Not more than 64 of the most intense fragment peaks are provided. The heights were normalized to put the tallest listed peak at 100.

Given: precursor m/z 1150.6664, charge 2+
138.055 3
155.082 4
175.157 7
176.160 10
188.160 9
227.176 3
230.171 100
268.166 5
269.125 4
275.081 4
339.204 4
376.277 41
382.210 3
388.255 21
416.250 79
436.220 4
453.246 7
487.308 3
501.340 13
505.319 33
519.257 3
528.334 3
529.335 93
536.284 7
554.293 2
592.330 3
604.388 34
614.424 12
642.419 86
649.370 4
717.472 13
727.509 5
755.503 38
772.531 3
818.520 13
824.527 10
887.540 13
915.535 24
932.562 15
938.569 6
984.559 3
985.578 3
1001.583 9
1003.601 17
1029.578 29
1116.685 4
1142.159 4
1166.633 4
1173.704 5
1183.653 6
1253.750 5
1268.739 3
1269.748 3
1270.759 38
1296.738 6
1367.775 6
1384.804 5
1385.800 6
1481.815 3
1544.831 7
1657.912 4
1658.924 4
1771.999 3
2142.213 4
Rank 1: [+229.1629]-WLLLC[+57.0215]NPGLADTIVEK[+229.1629] - very likely
PTMs: a TMT 6/10/11-plex tag on the N-terminus, carbamidomethylation on C5 and a TMT 6/10/11-plex tag on K16 | Formula: C100[13C]8H176N22[15N]2O28S | Cleavages seen: 14 of 15 | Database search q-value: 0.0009 | Protein: Glycogen phosphorylase, brain form (PYGB, P11216) | Protein's organism: Homo sapiens | Order taken from the database: P7-G8
Labelled peaks: 155.082 = internal-PG; 227.176 = internal-LL; 230.171 = tag ion; 268.166 = internal-PGL; 269.125 = internal-NPG; 275.081 = internal-C[+57.0215]N; 339.204 = internal-PGLA; 376.277 = y1; 382.210 = internal-NPGL; 388.255 = a1; 416.250 = b1; 487.308 = y2-H2O; 501.340 = a2; 505.319 = y2; 529.335 = b2; 604.388 = y3; 614.424 = a3; 642.419 = b3; 717.472 = y4; 727.509 = a4; 755.503 = b4; 818.520 = y5; 887.540 = a5; 915.535 = b5; 1001.583 = a6; 1029.578 = b6; 1166.633 = b8-NH3; 1183.653 = b8; 1268.739 = a9; 1269.748 = a9 iso1; 1296.738 = b9; 1367.775 = b10; 1771.999 = y14

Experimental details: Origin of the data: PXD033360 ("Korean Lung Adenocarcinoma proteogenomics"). Source organism: Homo sapiens. Sample details: material: lung tissue; clinical group: never-smoker lung adenocarcinoma without EGFR or ALK alteration; extract: tryptic peptides, high-pH reversed-phase fraction, global proteome; fraction: 7. Proteolytic enzyme: trypsin. Peptides were fragmented with HCD and the spectra were recorded on Q Exactive.